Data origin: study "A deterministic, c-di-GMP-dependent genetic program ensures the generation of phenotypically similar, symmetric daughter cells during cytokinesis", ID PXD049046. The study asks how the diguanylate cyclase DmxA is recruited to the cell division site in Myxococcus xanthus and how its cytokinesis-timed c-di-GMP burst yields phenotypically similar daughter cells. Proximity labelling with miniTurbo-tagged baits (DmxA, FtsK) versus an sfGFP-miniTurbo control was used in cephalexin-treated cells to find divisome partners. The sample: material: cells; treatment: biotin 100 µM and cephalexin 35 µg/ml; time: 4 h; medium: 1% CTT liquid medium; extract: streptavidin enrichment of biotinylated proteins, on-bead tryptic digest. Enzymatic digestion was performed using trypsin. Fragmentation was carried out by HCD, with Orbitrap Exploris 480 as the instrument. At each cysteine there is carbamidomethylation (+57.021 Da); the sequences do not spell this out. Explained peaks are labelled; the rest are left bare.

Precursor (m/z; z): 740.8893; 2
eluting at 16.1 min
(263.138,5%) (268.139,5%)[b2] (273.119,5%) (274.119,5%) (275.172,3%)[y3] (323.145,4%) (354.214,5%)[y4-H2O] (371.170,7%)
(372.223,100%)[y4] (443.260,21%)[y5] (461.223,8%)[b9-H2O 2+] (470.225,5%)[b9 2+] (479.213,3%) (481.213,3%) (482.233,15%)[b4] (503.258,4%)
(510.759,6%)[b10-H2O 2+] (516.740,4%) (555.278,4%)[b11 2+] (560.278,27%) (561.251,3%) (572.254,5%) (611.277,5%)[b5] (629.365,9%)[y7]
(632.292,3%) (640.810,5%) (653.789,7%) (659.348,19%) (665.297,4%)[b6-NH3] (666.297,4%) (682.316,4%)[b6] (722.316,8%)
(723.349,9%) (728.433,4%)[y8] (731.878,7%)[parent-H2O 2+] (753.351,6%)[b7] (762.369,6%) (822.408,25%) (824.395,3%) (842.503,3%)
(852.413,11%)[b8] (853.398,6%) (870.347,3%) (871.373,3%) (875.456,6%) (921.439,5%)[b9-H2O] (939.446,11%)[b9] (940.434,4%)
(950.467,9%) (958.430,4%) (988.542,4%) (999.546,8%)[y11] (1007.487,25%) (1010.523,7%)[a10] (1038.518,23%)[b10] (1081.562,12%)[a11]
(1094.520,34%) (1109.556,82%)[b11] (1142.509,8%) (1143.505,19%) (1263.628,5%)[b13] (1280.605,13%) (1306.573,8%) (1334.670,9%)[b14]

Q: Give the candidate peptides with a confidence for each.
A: [-17.0265]-QRVDEAAVSVAPGAK [very high]

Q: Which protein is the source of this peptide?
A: Zinc finger/thioredoxin putative domain-containing protein (HNV28_33610, A0A7Y4IQ07), residues 585 to 599; number of other genes with the same peptide: 1.

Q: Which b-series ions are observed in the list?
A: b2, b4, b5, b6, b7, b8, b9, b10, b11, b13 and b14.